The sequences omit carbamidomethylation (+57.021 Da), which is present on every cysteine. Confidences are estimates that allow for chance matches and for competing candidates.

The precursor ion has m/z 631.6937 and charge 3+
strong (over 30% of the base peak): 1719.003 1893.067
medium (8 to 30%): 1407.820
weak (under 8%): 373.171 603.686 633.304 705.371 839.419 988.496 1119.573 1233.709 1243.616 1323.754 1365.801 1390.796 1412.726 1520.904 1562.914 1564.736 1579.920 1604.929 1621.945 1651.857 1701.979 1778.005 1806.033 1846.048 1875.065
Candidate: SSPTIPSRLYSLLFRR
Posterior probability: 90%
Other contenders: n/a
Chemical formula: C86H141N25O23
Intensity explained: 87%
Cleavages seen: 5 of 15
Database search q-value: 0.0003
Source protein: Cytochrome b-c1 complex subunit 9 (Uqcr10, Q8R1I1)
Organism: Mus musculus
Neutral mass: 1892.059 Da
Peaks accounted for: 1893.067: p | 1719.003: y14 | 1407.820: y11 | 1701.979: y14-NH3 | 1621.945: y13 | 1806.033: y15 | 1520.904: y12 | 1390.796: y11-NH3 | 1604.929: y13-NH3 | 373.171: b4

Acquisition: The origin of the sample is Mus musculus. Conditions of this sample: treatment: proximity-dependent biotinylation of Lima1 interactors; extract: anti-biotin antibody enrichment of biotinylated peptides. The peptides come from proteins digested with trypsin. Instrument of acquisition: timsTOF Pro. These are deconvoluted peaks, so an ion of higher charge, the precursor included, can appear at its 1+ m/z.